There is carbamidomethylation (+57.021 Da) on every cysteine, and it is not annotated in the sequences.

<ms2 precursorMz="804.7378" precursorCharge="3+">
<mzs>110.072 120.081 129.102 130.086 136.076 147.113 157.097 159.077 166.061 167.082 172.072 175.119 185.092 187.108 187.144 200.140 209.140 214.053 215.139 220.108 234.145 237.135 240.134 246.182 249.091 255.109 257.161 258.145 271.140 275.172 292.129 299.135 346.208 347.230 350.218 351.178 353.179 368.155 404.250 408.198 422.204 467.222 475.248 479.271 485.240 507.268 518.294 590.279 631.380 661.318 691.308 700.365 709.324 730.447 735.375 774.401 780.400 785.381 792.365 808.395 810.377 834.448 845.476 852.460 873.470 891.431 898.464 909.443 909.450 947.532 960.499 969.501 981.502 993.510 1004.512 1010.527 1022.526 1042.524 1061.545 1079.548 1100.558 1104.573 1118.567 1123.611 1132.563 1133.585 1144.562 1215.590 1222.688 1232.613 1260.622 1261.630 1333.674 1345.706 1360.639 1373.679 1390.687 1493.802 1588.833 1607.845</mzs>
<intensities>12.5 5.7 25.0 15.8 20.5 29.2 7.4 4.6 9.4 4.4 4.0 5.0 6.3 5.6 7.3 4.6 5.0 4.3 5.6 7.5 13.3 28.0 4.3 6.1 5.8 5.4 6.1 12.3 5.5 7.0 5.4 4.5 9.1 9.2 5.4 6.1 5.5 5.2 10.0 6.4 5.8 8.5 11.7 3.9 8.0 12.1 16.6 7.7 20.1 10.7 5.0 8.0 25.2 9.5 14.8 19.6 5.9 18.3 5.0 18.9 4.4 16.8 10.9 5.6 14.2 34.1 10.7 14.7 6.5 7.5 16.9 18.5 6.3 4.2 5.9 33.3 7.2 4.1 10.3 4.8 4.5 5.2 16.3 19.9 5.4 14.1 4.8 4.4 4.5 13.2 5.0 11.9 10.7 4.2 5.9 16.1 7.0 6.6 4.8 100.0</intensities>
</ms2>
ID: VHNGVSDVTLGTNGTDDVLNGTVK, probability 99%
PTMs: none
Formula: C100H166N30O39
Monoisotopic mass: 2411.1928 Da
Precursor error: -0.5 ppm
Matched intensity: 37%
Cleavages seen: 21 of 23
Observed mass: 2411.192 Da
Stretches of unproven order: V1-H2, S6-D7
Labelled peaks: 147.11 y1 +K, 246.18 y2 +V, 347.23 y3 +T, 404.25 y4 +G, 518.29 y5 +N, 631.38 y6 +L, 730.45 y7 +V, 845.48 y8 +D, 960.50 y9 +D, 1061.55 y10 +T, 1118.57 y11 +G, 1232.61 y12 +N, 1390.69 y14 +GT, 237.14 b2 +VH, 351.18 b3 +N, 408.20 b4 +G, 507.27 b5 +V, 709.32 b7 +SD, 808.40 b8 +V, 909.44 b9 +T, 1022.53 b10 +L, 1079.55 b11 +G, 129.10 y1-18, 130.09 y1-17, 1100.56 y11-18, 1215.59 y12-17, 1004.51 b10-18, 209.14 a2, 479.27 a5, 780.40 a8, 240.13 internal-GTV-18, 258.15 internal-GTV, 271.14 internal-NGV, 110.07 imm(H)

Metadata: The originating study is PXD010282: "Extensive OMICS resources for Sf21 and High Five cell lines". Species in the dataset: Spodoptera frugiperda and Trichoplusia ni. The proteins underwent trypsin digestion. Note that fragments of known charge are reported as if singly charged.